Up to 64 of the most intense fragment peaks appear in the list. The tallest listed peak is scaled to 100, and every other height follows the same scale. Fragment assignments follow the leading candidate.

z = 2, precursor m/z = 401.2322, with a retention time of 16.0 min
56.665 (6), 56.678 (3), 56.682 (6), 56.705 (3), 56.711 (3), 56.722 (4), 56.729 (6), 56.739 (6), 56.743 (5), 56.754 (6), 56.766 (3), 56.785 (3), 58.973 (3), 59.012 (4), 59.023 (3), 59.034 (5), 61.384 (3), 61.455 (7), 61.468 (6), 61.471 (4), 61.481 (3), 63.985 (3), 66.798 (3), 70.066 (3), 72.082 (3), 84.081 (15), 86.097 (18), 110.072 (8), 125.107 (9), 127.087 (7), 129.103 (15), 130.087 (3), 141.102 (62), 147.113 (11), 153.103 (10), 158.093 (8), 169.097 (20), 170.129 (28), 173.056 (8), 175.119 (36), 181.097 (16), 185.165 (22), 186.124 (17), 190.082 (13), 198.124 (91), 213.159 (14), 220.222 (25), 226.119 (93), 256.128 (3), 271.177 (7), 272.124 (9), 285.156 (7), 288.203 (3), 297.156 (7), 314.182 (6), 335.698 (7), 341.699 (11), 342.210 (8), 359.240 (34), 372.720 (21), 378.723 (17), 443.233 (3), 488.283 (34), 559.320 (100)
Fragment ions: y1 +R = 175.119, y2 +L = 288.203, y3 +A = 359.240, y4 +E = 488.283, y5 +A = 559.320, y6++ +K[Carbamidomethyl] = 372.720, b3 +GK[Carbamidomethyl]A = 314.182, y1-NH3 = 158.093, y2-NH3 = 271.177, y3-NH3 = 342.210, b2-NH3 = 226.119, b3-NH3 = 297.156, int AEA = 272.124, Imm-L/I = 86.097
Interpretation: GK[Carbamidomethyl]AEALR
Posterior probability: 60%
Competing matches: [Carbamidomethyl]-GKAEALR (prob. 15%)
Positional isomers that this scan does not fully resolve.

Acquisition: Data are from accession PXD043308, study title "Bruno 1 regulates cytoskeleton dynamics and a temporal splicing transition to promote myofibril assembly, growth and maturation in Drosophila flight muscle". Source species: Drosophila melanogaster. Sample conditions: material: flight muscle. Proteins were digested with trypsin. Spectra from Q Exactive HF, fragmentation method HCD.